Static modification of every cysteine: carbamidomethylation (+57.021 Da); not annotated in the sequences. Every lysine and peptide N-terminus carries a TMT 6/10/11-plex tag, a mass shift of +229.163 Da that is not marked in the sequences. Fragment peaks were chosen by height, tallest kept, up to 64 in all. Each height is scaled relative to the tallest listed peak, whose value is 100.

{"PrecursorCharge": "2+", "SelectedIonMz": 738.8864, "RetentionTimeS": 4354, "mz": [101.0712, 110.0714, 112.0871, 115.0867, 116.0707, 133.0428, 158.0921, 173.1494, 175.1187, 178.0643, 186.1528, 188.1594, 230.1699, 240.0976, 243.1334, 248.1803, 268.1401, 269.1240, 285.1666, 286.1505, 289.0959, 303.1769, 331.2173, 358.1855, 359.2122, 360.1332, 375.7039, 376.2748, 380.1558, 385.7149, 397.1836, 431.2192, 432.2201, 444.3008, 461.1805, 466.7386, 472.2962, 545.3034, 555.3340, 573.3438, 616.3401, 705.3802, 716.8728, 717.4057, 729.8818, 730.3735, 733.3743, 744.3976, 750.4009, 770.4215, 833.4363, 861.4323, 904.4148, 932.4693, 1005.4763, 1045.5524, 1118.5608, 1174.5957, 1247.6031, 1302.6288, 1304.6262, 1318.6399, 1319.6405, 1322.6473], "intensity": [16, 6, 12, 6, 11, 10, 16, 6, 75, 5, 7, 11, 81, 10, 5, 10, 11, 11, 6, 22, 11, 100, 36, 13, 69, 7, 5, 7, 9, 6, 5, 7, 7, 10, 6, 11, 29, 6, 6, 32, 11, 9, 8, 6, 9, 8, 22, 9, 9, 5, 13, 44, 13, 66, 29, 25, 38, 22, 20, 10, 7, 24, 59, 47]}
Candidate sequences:
1. ELTCQALEQR	99%
Elemental formula: C58[13C]4H106N17[15N]O21S
Share of listed intensity explained: 70%
Bonds covered: 9 of 9
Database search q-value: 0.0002
Protein match: Golgin subfamily A member 4 (Golga4, Q91VW5)
Residues: 1857-1866
Precursor neutral mass: 1475.758 Da
Stretches of unproven order: none
Ion assignments: 101.0712 (imm(Q)), 112.0871 (imm(R-NH3)), 133.0428 (imm(C(cam))), 158.0921 (y1-NH3), 175.1187 (y1), 230.1699 (tag ion), 243.1334 (internal LE), 285.1666 (y2-H2O), 286.1505 (y2-NH3), 289.0959 (internal CQ), 303.1769 (y2), 331.2173 (a1), 359.2122 (b1), 360.1332 (internal CQA), 432.2201 (y3), 444.3008 (a2), 461.1805 (internal TCQA), 472.2962 (b2), 545.3034 (y4), 555.3340 (b3-H2O), 573.3438 (b3), 616.3401 (y5), 705.3802 (a4), 729.8818 (precursor-H2O 2+), 730.3735 (precursor-NH3 2+), 733.3743 (b4), 744.3976 (y6), 833.4363 (a5), 861.4323 (b5), 932.4693 (b6), 1005.4763 (y8), 1045.5524 (b7), 1118.5608 (y9), 1174.5957 (b8)

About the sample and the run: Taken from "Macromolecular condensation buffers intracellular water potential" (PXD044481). The material is from Mus musculus. Sample details: material: primary lung fibroblasts; tmt channels: control, hypoosmotic, hyperosmotic, low temperature, high temperature (duplicates) mixed in one run. Protease: trypsin. Tandem mass spectra were obtained on Q Exactive by means of HCD fragmentation.